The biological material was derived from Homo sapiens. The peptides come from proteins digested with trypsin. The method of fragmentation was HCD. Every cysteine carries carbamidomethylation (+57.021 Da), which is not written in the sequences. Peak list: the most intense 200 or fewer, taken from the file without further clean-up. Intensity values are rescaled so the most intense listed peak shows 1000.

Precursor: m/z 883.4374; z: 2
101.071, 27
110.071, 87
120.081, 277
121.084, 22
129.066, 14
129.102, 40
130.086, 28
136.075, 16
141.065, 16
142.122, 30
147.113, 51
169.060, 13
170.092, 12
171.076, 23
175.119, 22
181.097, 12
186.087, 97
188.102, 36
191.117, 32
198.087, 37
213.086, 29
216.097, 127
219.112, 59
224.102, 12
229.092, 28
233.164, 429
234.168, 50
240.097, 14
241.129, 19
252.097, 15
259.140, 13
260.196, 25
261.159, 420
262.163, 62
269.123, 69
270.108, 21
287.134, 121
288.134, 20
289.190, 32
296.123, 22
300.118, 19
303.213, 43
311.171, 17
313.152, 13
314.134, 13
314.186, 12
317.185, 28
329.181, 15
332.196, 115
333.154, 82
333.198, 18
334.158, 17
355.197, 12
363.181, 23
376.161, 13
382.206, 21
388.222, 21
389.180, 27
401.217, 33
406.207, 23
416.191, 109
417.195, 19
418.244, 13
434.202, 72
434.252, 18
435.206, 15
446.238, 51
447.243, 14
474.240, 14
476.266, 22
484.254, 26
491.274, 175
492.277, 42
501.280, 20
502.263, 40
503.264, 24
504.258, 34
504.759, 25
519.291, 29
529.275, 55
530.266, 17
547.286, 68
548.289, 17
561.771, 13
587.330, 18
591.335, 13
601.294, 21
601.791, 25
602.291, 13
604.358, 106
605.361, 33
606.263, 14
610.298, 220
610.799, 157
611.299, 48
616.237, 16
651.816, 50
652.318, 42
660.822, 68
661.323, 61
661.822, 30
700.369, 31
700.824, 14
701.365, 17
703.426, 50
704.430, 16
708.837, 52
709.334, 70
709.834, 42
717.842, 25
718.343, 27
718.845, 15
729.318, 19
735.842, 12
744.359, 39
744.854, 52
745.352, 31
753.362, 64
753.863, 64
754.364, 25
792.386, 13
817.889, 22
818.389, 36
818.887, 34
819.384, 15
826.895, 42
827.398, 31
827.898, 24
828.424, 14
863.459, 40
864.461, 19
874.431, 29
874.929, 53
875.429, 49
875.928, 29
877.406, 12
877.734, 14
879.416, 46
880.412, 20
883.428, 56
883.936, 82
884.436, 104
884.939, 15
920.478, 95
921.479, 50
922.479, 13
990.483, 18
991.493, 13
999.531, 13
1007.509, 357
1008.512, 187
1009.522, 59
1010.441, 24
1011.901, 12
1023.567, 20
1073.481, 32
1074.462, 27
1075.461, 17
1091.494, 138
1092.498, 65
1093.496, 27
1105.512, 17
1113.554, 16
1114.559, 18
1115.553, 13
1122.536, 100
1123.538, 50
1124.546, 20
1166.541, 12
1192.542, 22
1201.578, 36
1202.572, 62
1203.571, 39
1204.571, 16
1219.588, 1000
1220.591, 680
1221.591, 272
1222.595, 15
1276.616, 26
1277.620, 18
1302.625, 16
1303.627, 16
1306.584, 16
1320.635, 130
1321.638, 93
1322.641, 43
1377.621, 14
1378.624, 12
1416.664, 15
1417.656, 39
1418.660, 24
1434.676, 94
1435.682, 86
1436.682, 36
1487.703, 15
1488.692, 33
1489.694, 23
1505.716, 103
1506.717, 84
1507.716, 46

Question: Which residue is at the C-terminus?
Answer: The residue is lysine (K).

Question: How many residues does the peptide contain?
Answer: Residues: 16.

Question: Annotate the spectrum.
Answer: {"120.08": "imm F", "121.08": "imm F M+1", "129.10": "y1-H2O", "130.09": "y1-NH3", "147.11": "y1", "186.09": "internal AN", "188.10": "internal NT-CO", "191.12": "internal FA-CO", "198.09": "internal NT-H2O", "213.09": "internal PD", "216.10": "internal NT", "219.11": "internal FA", "233.16": "a2", "234.17": "a2 M+1", "261.16": "b2", "262.16": "b2 M+1", "269.12": "internal ANT-H2O", "287.13": "internal ANT", "288.13": "internal ANT M+1", "296.12": "internal TPD-H2O", "300.12": "internal PDS", "303.21": "y2", "313.15": "internal NTP", "314.13": "internal TPD", "314.19": "b3-H2O", "332.20": "b3", "333.15": "internal FAN", "333.20": "b3 M+1", "334.16": "internal FAN M+1", "418.24": "a4", "434.20": "internal FANT", "434.25": "y3", "435.21": "internal FANT M+1", "446.24": "b4", "447.24": "b4 M+1", "491.27": "y4", "492.28": "y4 M+1", "504.26": "y9^2", "504.76": "y9^2 M+1", "519.29": "a5", "529.28": "b5-H2O", "547.29": "b5", "548.29": "b5 M+1", "561.77": "y10^2", "587.33": "y5-NH3", "601.29": "y11-H2O^2", "601.79": "y11-H2O^2 M+1", "602.29": "y11-H2O^2 M+2", "604.36": "y5", "605.36": "y5 M+1", "610.30": "y11^2", "610.80": "y11^2 M+1", "611.30": "y11^2 M+2", "616.24": "internal PDSGCV", "651.82": "y12-H2O^2", "652.32": "y12-H2O^2 M+1", "660.82": "y12^2", "661.32": "y12^2 M+1", "661.82": "y12^2 M+2", "703.43": "y6", "704.43": "y6 M+1", "708.84": "y13-H2O^2", "709.33": "y13-NH3^2", "709.83": "y13-NH3^2 M+1", "717.84": "y13^2", "718.34": "y13^2 M+1", "718.85": "y13^2 M+2", "744.36": "y14-H2O^2", "744.85": "y14-NH3^2", "745.35": "y14-NH3^2 M+1", "753.36": "y14^2", "753.86": "y14^2 M+1", "754.36": "y14^2 M+2", "817.89": "y15-H2O^2", "818.39": "y15-NH3^2", "818.89": "y15-NH3^2 M+1", "819.38": "y15-NH3^2 M+2", "826.90": "y15^2", "827.40": "y15^2 M+1", "827.90": "y15^2 M+2", "863.46": "y7", "864.46": "y7 M+1", "874.43": "precursor-H2O^2", "874.93": "precursor-NH3^2", "875.43": "precursor-NH3^2 M+1", "875.93": "precursor-NH3^2 M+2", "920.48": "y8", "921.48": "y8 M+1", "922.48": "y8 M+2", "990.48": "y9-NH3", "991.49": "y9-NH3 M+1", "1007.51": "y9", "1008.51": "y9 M+1", "1009.52": "y9 M+2", "1105.51": "y10-NH3", "1122.54": "y10", "1123.54": "y10 M+1", "1124.55": "y10 M+2", "1201.58": "y11-H2O", "1202.57": "y11-NH3", "1203.57": "y11-NH3 M+1", "1204.57": "y11-NH3 M+2", "1219.59": "y11", "1220.59": "y11 M+1", "1221.59": "y11 M+2", "1222.60": "y11 M+3", "1302.63": "y12-H2O", "1303.63": "y12-H2O M+1", "1320.64": "y12", "1321.64": "y12 M+1", "1322.64": "y12 M+2", "1416.66": "y13-H2O", "1417.66": "y13-NH3", "1418.66": "y13-NH3 M+1", "1434.68": "y13", "1435.68": "y13 M+1", "1436.68": "y13 M+2", "1487.70": "y14-H2O", "1488.69": "y14-NH3", "1489.69": "y14-NH3 M+1", "1505.72": "y14", "1506.72": "y14 M+1", "1507.72": "y14 M+2"}

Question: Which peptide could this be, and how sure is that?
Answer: {"IFANTPDSGCVLGMRK": "99%"}

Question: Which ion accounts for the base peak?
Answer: At m/z 1219.588 the ion is y11, which denotes the last 11 residues (PDSGCVLGMRK), charge 1+.

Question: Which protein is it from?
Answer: ATP-dependent 6-phosphofructokinase, muscle type (PFKM, P08237), residues 700 to 715.

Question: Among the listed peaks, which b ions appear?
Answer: b2, b3, b4 and b5.